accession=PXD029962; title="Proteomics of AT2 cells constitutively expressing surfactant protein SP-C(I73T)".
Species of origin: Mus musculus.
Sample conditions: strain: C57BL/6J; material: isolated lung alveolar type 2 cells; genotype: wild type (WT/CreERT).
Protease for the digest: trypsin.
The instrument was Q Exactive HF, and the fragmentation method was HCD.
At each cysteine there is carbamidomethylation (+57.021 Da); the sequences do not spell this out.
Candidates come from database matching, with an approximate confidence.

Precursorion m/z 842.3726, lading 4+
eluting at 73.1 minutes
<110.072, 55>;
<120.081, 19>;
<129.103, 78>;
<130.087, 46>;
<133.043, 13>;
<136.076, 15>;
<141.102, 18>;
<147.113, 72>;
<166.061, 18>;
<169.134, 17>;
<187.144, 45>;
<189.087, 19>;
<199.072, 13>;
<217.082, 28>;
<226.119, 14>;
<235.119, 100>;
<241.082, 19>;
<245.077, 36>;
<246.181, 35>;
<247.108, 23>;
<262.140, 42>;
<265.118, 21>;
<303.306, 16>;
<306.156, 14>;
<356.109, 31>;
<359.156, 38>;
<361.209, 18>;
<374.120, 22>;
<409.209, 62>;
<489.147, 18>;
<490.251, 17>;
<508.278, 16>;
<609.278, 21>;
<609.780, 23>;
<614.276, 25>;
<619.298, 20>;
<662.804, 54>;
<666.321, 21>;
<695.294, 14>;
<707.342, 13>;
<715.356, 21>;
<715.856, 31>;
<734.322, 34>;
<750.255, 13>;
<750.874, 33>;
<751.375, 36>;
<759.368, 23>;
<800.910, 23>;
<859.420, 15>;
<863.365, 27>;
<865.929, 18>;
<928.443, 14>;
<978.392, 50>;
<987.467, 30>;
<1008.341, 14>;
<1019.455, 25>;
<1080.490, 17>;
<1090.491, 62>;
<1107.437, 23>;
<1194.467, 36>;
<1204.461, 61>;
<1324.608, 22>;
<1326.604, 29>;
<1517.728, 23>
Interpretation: CGSGPVHISGQHLVAVEEDAESEDEDEEDVK 99%
Modifications: only the fixed ones
Calculated monoisotopic mass: 3365.4478 Da
Error: +4.0 ppm
Explained intensity: 42%
Bonds covered: 15 of 30
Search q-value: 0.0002
From protein: Nucleophosmin (Npm1, Q61937)
Fragment assignments: 129.103: y1-18; 147.113: y1; 110.072: H immonium; 978.392: y8; 130.087: y1-17; 1194.467: y10; 751.375: b15^2+ isotope; 246.181: y2; 734.322: y6; 750.874: b15^2+; 715.856: b14^2+ isotope; 356.109: int. EED-18; 863.365: y7; 1107.437: y9; 609.780: b12^2+ isotope; 374.120: int. EED; 609.278: b12^2+; 715.356: b14^2+; 619.298: y5; 361.209: y3; 489.147: int. EDED; 490.251: y4; 1080.490: b11; 695.294: b7; 133.043: a1